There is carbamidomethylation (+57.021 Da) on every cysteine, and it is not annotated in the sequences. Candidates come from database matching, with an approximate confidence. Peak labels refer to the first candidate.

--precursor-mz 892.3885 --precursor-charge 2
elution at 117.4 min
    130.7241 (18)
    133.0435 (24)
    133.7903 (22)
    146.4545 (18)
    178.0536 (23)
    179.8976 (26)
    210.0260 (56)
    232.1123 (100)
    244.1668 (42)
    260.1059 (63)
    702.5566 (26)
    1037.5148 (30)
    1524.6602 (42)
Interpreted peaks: 244.1668 is y2, 1037.5148 is y8, 1524.6602 is y12, 260.1059 is b2, 133.0435 is a1, 232.1123 is a2
Sequence: CVEENDPCLFFEPK (prob. 0.60); alternatively other (prob. 0.40)

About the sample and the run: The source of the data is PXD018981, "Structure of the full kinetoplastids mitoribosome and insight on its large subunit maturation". The study's record names Leishmania tarentolae and Trypanosoma cruzi cruzi. Proteolytic enzyme: trypsin. Mass spectrometer Q Exactive, fragmentation HCD.